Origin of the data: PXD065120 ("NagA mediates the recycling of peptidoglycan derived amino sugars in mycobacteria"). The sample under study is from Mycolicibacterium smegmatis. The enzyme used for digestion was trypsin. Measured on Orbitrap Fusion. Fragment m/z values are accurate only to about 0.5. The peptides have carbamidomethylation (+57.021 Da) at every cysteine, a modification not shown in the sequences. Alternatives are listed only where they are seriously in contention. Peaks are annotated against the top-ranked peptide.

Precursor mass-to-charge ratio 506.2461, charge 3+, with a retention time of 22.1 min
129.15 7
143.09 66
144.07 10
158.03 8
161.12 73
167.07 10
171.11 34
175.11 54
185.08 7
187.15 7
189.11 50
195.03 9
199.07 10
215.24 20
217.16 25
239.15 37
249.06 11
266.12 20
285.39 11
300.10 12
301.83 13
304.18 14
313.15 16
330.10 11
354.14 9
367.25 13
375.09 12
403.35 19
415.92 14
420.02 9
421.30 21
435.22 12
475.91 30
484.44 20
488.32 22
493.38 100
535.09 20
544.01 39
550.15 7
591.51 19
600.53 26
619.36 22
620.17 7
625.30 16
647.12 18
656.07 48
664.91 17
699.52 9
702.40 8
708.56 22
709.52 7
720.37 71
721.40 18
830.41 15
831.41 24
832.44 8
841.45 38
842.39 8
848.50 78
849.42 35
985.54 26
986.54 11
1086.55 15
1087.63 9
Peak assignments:
158.03  y1-NH3
161.12  a2
171.11  b2-H2O
175.11  y1
189.11  b2
300.10  b3-H2O
304.18  y2
403.35  y3
415.92  y7-H2O++
484.44  y8-H2O++
493.38  y8++
544.01  y9++
591.51  y10-H2O++
600.53  y10++
619.36  y5
620.17  y5 isotope
664.91  y11++
699.52  y12-H2O++
702.40  y6-H2O
708.56  y12++
720.37  y6
721.40  y6 isotope
830.41  y7-H2O
831.41  y7-NH3
832.44  y7-NH3 isotope
848.50  y7
849.42  y7 isotope
985.54  y8
986.54  y8 isotope
1086.55  y9
1087.63  y9 isotope
Potential peptides:
1. TSELTHQTDTVER (high, 99%)
Modified residues: none | Explained intensity: 60% | Backbone bonds with an ion: 11 of 12 | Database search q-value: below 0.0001 | Taxon: Mycolicibacterium smegmatis | Precursor neutral mass: 1515.716 Da